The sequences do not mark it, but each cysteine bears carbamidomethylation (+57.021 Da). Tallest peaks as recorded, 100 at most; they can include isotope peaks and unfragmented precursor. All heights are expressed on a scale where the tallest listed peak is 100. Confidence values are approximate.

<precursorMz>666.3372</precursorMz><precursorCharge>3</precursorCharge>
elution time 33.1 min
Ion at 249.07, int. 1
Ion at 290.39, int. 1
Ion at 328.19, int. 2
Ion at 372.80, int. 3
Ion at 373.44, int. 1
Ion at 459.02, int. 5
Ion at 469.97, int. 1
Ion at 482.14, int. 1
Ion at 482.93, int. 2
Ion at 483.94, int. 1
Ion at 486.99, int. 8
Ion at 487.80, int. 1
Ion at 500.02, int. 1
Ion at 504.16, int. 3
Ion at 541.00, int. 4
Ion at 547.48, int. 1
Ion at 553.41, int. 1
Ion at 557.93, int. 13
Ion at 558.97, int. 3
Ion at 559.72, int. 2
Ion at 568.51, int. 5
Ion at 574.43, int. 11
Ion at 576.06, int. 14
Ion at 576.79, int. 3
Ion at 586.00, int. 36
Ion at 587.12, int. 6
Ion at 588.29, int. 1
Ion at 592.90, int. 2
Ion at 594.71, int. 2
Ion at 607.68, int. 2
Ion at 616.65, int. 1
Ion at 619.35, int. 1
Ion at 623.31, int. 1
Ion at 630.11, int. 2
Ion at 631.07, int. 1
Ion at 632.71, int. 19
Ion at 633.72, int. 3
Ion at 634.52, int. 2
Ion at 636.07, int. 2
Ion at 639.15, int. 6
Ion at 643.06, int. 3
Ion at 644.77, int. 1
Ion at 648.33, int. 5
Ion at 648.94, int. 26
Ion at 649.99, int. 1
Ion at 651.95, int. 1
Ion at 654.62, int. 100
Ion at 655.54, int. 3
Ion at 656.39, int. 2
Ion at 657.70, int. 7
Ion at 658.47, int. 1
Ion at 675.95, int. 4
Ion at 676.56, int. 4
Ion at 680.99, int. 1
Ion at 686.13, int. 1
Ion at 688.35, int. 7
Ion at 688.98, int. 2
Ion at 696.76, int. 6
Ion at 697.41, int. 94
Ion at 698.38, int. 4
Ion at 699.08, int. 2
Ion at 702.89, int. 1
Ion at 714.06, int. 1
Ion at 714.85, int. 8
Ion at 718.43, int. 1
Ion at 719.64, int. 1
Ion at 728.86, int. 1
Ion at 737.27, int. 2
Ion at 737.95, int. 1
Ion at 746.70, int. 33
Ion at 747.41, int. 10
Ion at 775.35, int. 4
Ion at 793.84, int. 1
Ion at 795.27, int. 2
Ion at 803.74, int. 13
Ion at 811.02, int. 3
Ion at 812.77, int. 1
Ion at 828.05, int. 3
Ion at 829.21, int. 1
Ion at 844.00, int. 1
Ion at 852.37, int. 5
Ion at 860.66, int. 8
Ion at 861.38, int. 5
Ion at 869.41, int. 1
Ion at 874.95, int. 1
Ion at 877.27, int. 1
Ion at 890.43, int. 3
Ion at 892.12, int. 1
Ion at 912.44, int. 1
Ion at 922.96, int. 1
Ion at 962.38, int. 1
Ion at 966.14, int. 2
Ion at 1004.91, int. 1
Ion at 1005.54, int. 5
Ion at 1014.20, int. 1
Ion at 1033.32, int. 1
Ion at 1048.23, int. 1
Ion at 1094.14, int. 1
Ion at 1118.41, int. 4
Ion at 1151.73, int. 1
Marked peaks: 574.43 y5, 576.06 y10++, 632.71 y11++, 697.41 y12++, 746.70 y13++, 803.74 y14++
Peptide: EFNNVELGEYEVGKEIK [almost certain, 99%]
Chemical formula: C89H137N21O31 | Error: +5.4 ppm | Share of listed intensity explained: 31% | Bonds covered: 6 of 16 | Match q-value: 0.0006 | Source protein: Large ribosomal subunit protein uL3 (rplC, A0A2T5IPA3) | Protein positions: 82-98 | Protein's organism: Trichococcus patagoniensis | Measured neutral mass: 1995.990 Da | Residues whose order the peaks leave open: E1-N3, G8-V12, G13-K17

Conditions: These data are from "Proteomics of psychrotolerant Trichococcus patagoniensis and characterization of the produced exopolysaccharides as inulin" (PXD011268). The sample comes from Trichococcus patagoniensis. Sample conditions: strain: DSM 18806T; material: cells; treatment: growth at 0 °C; extract: French press lysate, in-gel tryptic digest; fraction: gel slice c. Enzymatic digestion was performed using trypsin. Instrument used: LTQ Orbitrap. Fragmentation used: CID. Expect fragment mass errors of up to 0.5 m/z.